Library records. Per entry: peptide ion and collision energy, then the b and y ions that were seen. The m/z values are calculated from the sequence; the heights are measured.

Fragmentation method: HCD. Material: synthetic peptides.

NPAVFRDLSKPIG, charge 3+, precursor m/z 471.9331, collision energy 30
189.123,0.103 <y2+>
212.103,0.179 <b2+>
283.140,0.069 <b3+>
286.176,0.793 <y3+>
414.271,0.076 <y4+>
443.261,0.196 <y8++>
501.303,0.152 <y5+>
516.795,1.000 <y9++>
566.330,0.561 <y10++>
601.848,0.717 <y11++>
650.375,0.238 <y12++>
729.414,0.058 <y7+>

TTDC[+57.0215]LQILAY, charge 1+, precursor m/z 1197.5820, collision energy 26
318.130,0.018 <b3+>
478.160,0.079 <b4+>
591.244,0.172 <b5+>
607.345,0.068 <y5+>
719.303,0.541 <b6+>
832.387,1.000 <b7+>
945.471,0.562 <b8+>
1016.508,0.585 <b9+>

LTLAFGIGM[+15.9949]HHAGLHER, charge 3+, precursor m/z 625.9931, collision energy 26
175.119,0.114 <y1+>
215.139,0.311 <b2+>
328.223,0.030 <b3+>
399.260,0.119 <b4+>
478.744,0.033 <y8++>
552.262,0.056 <y9++>
580.773,0.160 <y10++>
597.808,0.035 <b11++>
611.326,0.125 <y5+>
637.315,0.050 <y11++>
665.825,0.517 <y12++>
682.363,0.048 <y6+>
739.359,1.000 <y13++>
774.878,0.774 <y14++>
831.420,0.720 <y15++>
881.944,0.181 <y16++>

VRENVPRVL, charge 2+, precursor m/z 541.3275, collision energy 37
132.102,0.115 <y1+>
231.170,0.106 <y2+>
256.177,0.155 <b2+>
299.669,0.017 <b5++>
348.195,0.017 <b6++>
385.219,0.084 <b3+>
387.271,0.054 <y3+>
426.246,0.938 <b7++>
475.780,0.095 <b8++>
484.324,0.666 <y4+>
491.793,0.162 <y8++>
499.262,0.344 <b4+>
583.393,0.179 <y5+>
598.331,1.000 <b5+>
695.383,0.065 <b6+>
697.436,0.462 <y6+>
826.478,0.911 <y7+>

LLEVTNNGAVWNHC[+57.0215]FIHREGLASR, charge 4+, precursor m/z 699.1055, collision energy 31
175.119,0.427 <y1+>
227.175,0.872 <b2+>
262.151,0.073 <y2+>
356.218,0.392 <b3+>
394.722,0.078 <y7++>
463.252,0.101 <y8++>
519.794,0.088 <y9++>
593.328,0.091 <y10++>
594.958,0.127 <y14+++>
627.981,0.101 <y15+++>
632.336,0.129 <y6+>
670.667,0.189 <y17+++>
673.343,0.253 <y11++>
708.682,0.146 <y18+++>
741.873,0.388 <y12++>
746.696,0.166 <y19+++>
764.376,0.088 <b19+++>
780.379,0.394 <y20+++>
788.437,0.556 <y7+>
798.894,0.411 <y13++>
813.401,0.323 <y21+++>
844.757,0.146 <b22+++>
856.416,0.189 <y22+++>
891.934,1.000 <y14++>
934.959,0.112 <b16++>
941.468,0.375 <y15++>
976.987,0.116 <y16++>
1005.497,0.324 <y17++>
1062.519,0.399 <y18++>
1119.540,0.209 <y19++>
1170.064,0.210 <y20++>

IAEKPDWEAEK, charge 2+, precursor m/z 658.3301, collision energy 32
147.113,0.130 <y1+>
185.128,0.324 <b2+>
276.155,0.069 <y2+>
314.171,0.107 <b3+>
347.193,0.142 <y3+>
420.716,0.003 <b7++>
437.701,0.030 <y7++>
442.266,0.024 <b4+>
476.235,0.053 <y4+>
485.237,0.017 <b8++>
501.748,0.148 <y8++>
520.756,0.009 <b9++>
539.319,0.006 <b5+>
566.269,0.055 <y9++>
601.788,0.266 <y10++>
654.346,0.045 <b6+>
662.314,0.196 <y5+>
777.341,0.051 <y6+>
840.425,0.021 <b7+>
874.394,1.000 <y7+>
969.468,0.037 <b8+>
1002.489,0.129 <y8+>
1040.505,0.040 <b9+>
1131.532,0.118 <y9+>
1169.547,0.032 <b10+>
1202.569,0.064 <y10+>

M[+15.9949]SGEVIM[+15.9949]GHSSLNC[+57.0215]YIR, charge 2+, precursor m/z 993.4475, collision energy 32
175.119,0.605 <y1+>
235.075,0.649 <b2+>
421.139,1.000 <b4+>
520.207,0.385 <b5+>
611.297,0.095 <y4+>
725.340,0.146 <y5+>
925.456,0.427 <y7+>
1012.488,0.767 <y8+>
1149.547,0.197 <y9+>
1206.568,0.892 <y10+>

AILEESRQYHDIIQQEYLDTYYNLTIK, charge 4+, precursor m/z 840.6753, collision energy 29
147.113,0.107 <y1+>
185.128,0.097 <b2+>
260.197,0.060 <y2+>
298.213,0.016 <b3+>
361.245,0.136 <y3+>
376.221,0.015 <y6++>
457.753,0.041 <y7++>
474.329,0.068 <y4+>
508.277,0.020 <y8++>
566.293,0.090 <b14+++>
588.372,0.139 <y5+>
608.979,0.051 <b15+++>
614.309,0.029 <b10++>
651.994,0.055 <b16+++>
671.823,0.274 <b11++>
728.365,0.398 <b12++>
751.435,0.557 <y6+>
757.383,0.045 <y18+++>
784.907,0.470 <b13++>
799.431,0.020 <b7+>
816.068,0.033 <b20+++>
832.414,0.039 <y13++>
848.936,0.539 <b14++>
912.966,0.347 <b15++>
914.498,0.312 <y7+>
927.489,0.020 <b8+>
977.487,1.000 <b16++>
978.482,0.395 <y23+++>
1015.546,0.216 <y8+>
1059.019,0.354 <b17++>
1090.553,0.040 <b9+>
1115.561,0.059 <b18++>
1130.573,0.424 <y9+>
1173.074,0.100 <b19++>
1223.598,0.046 <b20++>
1227.612,0.053 <b10+>
1243.657,0.151 <y10+>
1342.639,0.034 <b11+>
1406.720,0.048 <y11+>
1455.723,0.034 <b12+>
1568.807,0.046 <b13+>

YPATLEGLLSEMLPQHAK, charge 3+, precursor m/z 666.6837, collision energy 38
147.113,0.033 <y1+>
218.150,0.056 <y2+>
261.123,0.068 <b2+>
290.664,0.109 <y5++>
332.160,0.033 <b3+>
347.206,0.019 <y6++>
355.209,0.379 <y3+>
433.208,0.034 <b4+>
477.247,0.006 <y8++>
483.267,0.075 <y4+>
520.763,0.004 <y9++>
546.292,0.042 <b5+>
577.305,0.004 <y10++>
580.320,1.000 <y5+>
675.335,0.039 <b6+>
693.404,0.179 <y6+>
732.356,0.150 <b7+>
824.445,0.145 <y7+>
845.440,0.144 <b8+>
953.487,0.070 <y8+>
958.524,0.027 <b9+>
1040.519,0.151 <y9+>
1045.556,0.004 <b10+>
1153.603,0.032 <y10+>
1174.599,0.016 <b11+>
1323.709,0.006 <y12+>

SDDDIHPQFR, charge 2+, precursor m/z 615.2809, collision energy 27
175.119,0.033 <y1+>
203.066,0.054 <b2+>
318.093,0.040 <b3+>
322.187,0.027 <y2+>
342.682,0.163 <y5++>
399.224,0.080 <y6++>
433.120,0.237 <b4+>
450.246,0.025 <y3+>
456.738,0.064 <y7++>
514.251,0.189 <y8++>
546.204,0.065 <b5+>
547.299,1.000 <y4+>
571.765,0.043 <y9++>
683.263,0.268 <b6+>
684.358,0.348 <y5+>
780.316,0.006 <b7+>
797.442,0.045 <y6+>
908.374,0.011 <b8+>
912.469,0.021 <y7+>
1027.496,0.022 <y8+>
1055.443,0.012 <b9+>
1142.522,0.001 <y9+>

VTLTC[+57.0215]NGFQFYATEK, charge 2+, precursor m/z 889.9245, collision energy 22
147.113,0.208 <y1+>
201.123,0.146 <b2+>
276.155,0.061 <y2+>
377.203,0.423 <y3+>
415.255,0.287 <b4+>
448.240,0.471 <y4+>
575.286,0.087 <b5+>
611.304,0.388 <y5+>
682.801,0.350 <y11++>
689.329,0.174 <b6+>
733.324,0.832 <y12++>
758.372,0.466 <y6+>
789.867,1.000 <y13++>
840.390,0.256 <y14++>
886.430,0.389 <y7+>
1021.477,0.099 <b9+>
1033.499,0.232 <y8+>
1090.520,0.652 <y9+>
1168.546,0.090 <b10+>
1204.563,0.606 <y10+>
1331.609,0.086 <b11+>
1364.594,0.914 <y11+>
1402.646,0.161 <b12+>
1465.642,0.708 <y12+>
1578.726,0.082 <y13+>

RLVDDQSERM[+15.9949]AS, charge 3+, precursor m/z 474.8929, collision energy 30
106.050,0.331 <y1+>
177.087,0.108 <y2+>
242.648,0.037 <b4++>
270.192,0.197 <b2+>
300.161,0.033 <b5++>
348.653,0.044 <y6++>
369.261,0.561 <b3+>
480.223,0.213 <y4+>
484.288,0.682 <b4+>
550.278,0.232 <b9++>
599.315,1.000 <b5+>
609.266,0.325 <y5+>
623.796,0.290 <b10++>
659.314,0.211 <b11++>
696.298,0.677 <y6+>
727.373,0.222 <b6+>
814.405,0.037 <b7+>

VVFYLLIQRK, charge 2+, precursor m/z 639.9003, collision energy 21
147.113,0.093 <y1+>
199.144,0.270 <b2+>
303.214,0.102 <y2+>
346.213,0.221 <b3+>
431.272,0.180 <y3+>
467.298,0.126 <y7++>
509.276,0.143 <b4+>
540.832,1.000 <y8++>
544.357,0.284 <y4+>
566.847,0.132 <b9++>
590.366,0.140 <y9++>
622.360,0.184 <b5+>
657.441,0.368 <y5+>
735.444,0.148 <b6+>
770.525,0.256 <y6+>
848.528,0.049 <b7+>
933.588,0.173 <y7+>
1080.656,0.261 <y8+>
1132.688,0.071 <b9+>